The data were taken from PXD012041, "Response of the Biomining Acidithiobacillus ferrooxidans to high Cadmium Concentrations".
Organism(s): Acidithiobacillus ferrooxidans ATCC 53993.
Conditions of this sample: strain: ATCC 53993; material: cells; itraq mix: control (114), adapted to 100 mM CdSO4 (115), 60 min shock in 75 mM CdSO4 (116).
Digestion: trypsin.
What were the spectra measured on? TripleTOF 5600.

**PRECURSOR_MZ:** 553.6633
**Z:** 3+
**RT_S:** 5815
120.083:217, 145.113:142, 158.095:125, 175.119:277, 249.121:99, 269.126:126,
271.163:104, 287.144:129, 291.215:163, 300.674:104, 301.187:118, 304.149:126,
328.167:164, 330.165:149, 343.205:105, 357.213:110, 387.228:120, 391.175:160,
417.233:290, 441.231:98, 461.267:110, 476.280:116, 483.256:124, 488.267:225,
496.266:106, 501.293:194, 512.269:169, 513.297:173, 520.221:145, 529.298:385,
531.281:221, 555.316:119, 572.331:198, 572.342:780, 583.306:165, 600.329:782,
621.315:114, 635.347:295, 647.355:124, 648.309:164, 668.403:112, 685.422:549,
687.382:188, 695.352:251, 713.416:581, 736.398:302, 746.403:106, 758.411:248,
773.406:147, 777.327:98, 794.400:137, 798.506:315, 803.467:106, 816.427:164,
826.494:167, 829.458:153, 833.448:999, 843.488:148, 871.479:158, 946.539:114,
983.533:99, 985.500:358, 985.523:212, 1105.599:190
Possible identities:
  (itraq4)-RGGNAIIPTFALER | fairly high, 90%
PTMs: an iTRAQ 4-plex tag on the N-terminus; Precursor error: +17.8 ppm; Share of listed intensity explained: 51%; Backbone bonds with an ion: 7 of 13; Protein match: MBL fold metallo-hydrolase (DN052_09730, A0A2W1K1W4); Position in protein: 240-253; Measured neutral mass: 1657.968 Da; Order not fixed by the main ion series: R1-N4, F10-E13
What each peak is: 120.08 immonium F, 158.10 y(1)-NH3, 175.12 y(1), 300.67 b(5) 2+, 357.21 b(6) 2+, 417.23 y(7) 2+, 512.27 b(4)-NH3, 529.30 b(4), 572.34 a(5), 583.31 b(5)-NH3, 600.33 b(5), 635.35 y(5), 685.42 a(6), 713.42 b(6), 736.40 y(6), 798.51 a(7), 816.43 y(7)-NH3, 826.49 b(7), 833.45 y(7), 946.54 y(8)